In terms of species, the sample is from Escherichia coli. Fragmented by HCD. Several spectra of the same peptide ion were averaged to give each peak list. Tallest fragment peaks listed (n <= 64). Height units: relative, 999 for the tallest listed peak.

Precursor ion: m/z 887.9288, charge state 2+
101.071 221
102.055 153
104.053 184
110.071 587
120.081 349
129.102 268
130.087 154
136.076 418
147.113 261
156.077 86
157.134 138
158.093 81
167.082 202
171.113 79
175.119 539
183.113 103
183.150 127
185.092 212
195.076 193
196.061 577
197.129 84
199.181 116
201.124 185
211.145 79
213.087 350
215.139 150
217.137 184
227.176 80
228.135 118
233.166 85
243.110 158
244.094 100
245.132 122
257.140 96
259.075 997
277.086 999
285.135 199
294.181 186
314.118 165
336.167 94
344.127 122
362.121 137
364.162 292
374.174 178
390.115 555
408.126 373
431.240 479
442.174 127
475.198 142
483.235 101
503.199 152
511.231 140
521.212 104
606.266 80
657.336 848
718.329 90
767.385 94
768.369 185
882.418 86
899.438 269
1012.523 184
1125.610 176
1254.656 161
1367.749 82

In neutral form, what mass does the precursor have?
1773.843 Da, calculated as (m/z − 1.00728) × 2.

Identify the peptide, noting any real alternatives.
EM(ox)MLELINQPEHFK - almost certain

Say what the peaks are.
101.071: imm. Q, 102.055: a1, 104.053: imm. M, 110.071: imm. H, 120.081: imm. F, 129.102: y1-18, 130.087: y1-17, 147.113: y1, 199.181: internal LI-28, 213.087: b2-64, 217.137: internal ML-28, 227.176: internal LI, 228.135: internal IN, 243.110: internal NQ, 245.132: internal ML, 257.140: internal HF-28, 259.075: b2-18, 277.086: b2, 285.135: internal HF, 294.181: y2, 344.127: b3-64, 364.162: internal PEH, 374.174: internal MLE, 390.115: b3-18, 408.126: b3, 431.240: y3, 503.199: b4-18, 511.231: internal PEHF, 521.212: b4, 657.336: y5, 767.385: y6-18, 768.369: y6-17, 882.418: y7-17, 899.438: y7, 1012.523: y8, 1125.610: y9, 1254.656: y10

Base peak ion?
m/z: 277.086 | Ion: b2 | Description: the first 2 residues (EM), charge 1+

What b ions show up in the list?
b2, b3 and b4.